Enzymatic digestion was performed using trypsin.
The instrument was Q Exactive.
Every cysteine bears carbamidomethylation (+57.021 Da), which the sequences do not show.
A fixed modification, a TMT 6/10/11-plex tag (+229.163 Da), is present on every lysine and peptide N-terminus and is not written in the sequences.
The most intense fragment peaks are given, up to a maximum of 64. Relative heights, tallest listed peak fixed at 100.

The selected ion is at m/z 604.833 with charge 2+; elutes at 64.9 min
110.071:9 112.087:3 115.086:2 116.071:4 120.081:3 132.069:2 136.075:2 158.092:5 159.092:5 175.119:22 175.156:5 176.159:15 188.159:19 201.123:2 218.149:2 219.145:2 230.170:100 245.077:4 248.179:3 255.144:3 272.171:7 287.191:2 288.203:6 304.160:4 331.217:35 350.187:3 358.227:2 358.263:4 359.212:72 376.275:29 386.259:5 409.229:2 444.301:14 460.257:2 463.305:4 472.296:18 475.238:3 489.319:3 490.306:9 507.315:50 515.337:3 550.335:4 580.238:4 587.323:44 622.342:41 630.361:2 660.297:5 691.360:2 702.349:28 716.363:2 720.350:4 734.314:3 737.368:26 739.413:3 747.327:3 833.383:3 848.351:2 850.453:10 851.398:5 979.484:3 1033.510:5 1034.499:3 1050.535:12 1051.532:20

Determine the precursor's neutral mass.
Mass (neutral) 1207.651 Da, computed as (m/z − 1.00728) × 2.

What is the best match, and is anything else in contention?
ELN[+0.9840]QYRR (prob. 0.85); LEDYQRR (prob. 0.10)
The evidence is split between these peptides.

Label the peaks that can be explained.
y1 +R	175.119
y2 +R	331.217
y4 +QY	622.342
y5 +N[+0.9840]	737.368
y6 +L	850.453
b1 +E	359.212
b2 +L	472.296
b3 +N[+0.9840]	587.323
y1-17	158.092
a2	444.301
imm R-17	112.087
imm Y	136.075
whole tag	230.170